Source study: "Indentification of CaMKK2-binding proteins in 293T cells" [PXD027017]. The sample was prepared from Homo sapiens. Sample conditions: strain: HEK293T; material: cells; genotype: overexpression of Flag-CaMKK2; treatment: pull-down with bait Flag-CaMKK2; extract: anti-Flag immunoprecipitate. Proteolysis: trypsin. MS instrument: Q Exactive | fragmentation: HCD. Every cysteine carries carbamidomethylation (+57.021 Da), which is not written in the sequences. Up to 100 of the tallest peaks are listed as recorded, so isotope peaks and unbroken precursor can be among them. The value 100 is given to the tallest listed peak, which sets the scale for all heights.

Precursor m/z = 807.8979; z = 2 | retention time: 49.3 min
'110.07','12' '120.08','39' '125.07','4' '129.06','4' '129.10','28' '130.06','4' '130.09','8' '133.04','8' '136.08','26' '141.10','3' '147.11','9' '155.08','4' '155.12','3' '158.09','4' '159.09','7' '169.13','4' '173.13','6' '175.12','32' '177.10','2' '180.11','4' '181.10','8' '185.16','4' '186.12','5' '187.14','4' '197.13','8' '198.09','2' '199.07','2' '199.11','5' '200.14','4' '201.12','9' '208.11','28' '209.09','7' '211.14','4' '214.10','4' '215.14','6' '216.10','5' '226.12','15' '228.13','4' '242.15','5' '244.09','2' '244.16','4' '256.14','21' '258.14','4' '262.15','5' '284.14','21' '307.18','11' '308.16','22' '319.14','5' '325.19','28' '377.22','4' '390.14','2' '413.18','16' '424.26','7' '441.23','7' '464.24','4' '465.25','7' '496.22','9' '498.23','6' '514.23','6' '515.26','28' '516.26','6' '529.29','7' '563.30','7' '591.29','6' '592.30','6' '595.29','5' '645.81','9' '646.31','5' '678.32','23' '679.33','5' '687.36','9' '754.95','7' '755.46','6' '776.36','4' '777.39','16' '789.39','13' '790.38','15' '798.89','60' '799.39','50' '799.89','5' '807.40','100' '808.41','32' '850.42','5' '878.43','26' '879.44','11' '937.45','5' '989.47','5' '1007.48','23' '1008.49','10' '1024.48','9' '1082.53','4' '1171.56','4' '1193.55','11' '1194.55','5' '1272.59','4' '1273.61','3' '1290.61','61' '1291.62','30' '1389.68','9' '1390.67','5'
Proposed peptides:
1. QPVPWETVYPGADR	99%
Molecular formula: C74H107N19O22; Calculated mass: 1613.7838 Da; Precursor error: -1.6 ppm; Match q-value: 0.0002; Protein: Mitogen-activated protein kinase 7 (MAPK7, Q13164); Taxon: Homo sapiens; Neutral mass: 1613.781 Da; Residues the ladder does not order: Q1-P2, P10-D13
Peak assignments: internal-GA = 129.06 | imm. Y = 136.08 | internal-PG = 155.08 | y(1)-NH3 = 158.09 | imm. W = 159.09 | internal-PV-CO = 169.13 | internal-TV-CO = 173.13 | y(1) = 175.12 | internal-PV = 197.13 | internal-TV = 201.12 | b(2)-H2O = 208.11 | b(2)-NH3 = 209.09 | b(2) = 226.12 | internal-GAD = 244.09 | internal-PW-CO = 256.14 | internal-PW = 284.14 | b(3)-H2O = 307.18 | b(3)-NH3 = 308.16 | b(3) = 325.19 | internal-PWE = 413.18 | y(5)-NH3 = 498.23 | internal-PWET = 514.23 | y(5) = 515.26 | y(5) M+1 = 516.26 | b(5)-NH3 = 591.29 | y(11) 2+ = 645.81 | y(11) 2+ M+1 = 646.31 | y(6) = 678.32 | y(6) M+1 = 679.33 | internal-PWETVY = 776.36 | y(7) = 777.39 | parent-H2O 2+ = 798.89 | parent-H2O 2+ M+1 = 799.39 | parent-H2O 2+ M+2 = 799.89 | y(8) = 878.43 | y(8) M+1 = 879.44 | y(9)-H2O = 989.47 | y(9) = 1007.48 | y(9) M+1 = 1008.49 | b(9)-H2O = 1082.53 | y(10) = 1193.55 | y(11)-H2O = 1272.59 | y(11) = 1290.61 | y(11) M+1 = 1291.62 | y(12) = 1389.68 | y(12) M+1 = 1390.67